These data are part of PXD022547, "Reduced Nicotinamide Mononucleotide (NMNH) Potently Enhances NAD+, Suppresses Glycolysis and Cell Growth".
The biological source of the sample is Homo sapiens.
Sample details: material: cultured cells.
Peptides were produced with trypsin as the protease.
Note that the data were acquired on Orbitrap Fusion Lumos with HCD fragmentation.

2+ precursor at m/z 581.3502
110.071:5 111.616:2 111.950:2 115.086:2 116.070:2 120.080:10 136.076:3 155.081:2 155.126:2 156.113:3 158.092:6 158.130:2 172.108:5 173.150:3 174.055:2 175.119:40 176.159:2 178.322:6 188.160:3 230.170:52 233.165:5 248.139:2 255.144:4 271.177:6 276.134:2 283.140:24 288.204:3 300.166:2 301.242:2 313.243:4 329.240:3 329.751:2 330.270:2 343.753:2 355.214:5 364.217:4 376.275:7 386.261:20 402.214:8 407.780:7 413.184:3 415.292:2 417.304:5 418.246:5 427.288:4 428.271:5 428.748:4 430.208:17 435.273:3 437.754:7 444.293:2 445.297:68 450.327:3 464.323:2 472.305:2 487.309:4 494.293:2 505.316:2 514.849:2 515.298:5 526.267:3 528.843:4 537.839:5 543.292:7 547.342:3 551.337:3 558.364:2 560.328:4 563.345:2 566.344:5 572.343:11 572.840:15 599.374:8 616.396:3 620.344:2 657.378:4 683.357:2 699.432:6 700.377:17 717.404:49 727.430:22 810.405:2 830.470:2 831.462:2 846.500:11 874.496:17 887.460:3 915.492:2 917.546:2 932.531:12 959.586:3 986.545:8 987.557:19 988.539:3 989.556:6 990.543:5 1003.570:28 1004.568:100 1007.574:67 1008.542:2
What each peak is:
175.119	y1 +R
288.204	y2 +I
435.273	y3 +F
620.344	y5 +GQ
717.404	y6 +P
537.839	y7++ +K(tmt)
445.297	b2 +SK(tmt)
599.374	b4 +PG
727.430	b5 +Q
364.217	b5++
874.496	b6 +F
437.754	b6++
494.293	b7++ +I
158.092	y1-NH3
271.177	y2-NH3
418.246	y3-NH3
700.377	y6-NH3
427.288	b2-H2O
428.271	b2-NH3
355.214	b5-H2O++
428.748	b6-H2O++
417.304	a2
699.432	a5
846.500	a6
572.343	precursor-H2O++
572.840	precursor-NH3++
283.140	internal-PGQ
430.208	internal-PGQF
543.292	internal-PGQFI
120.080	immonium F
230.170	cleaved tag
Peptide call: SK(tmt)PGQFIR - confident, 99%
PTMs: a TMT 6/10/11-plex tag on K2
Share of listed intensity explained: 50%
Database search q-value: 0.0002
Protein: Na(+)/H(+) exchange regulatory cofactor NHE-RF1 (NHERF1, O14745)
Residues: 173-180
Organism: Homo sapiens
Neutral mass: 1160.686 Da
Order not fixed by the main ion series: none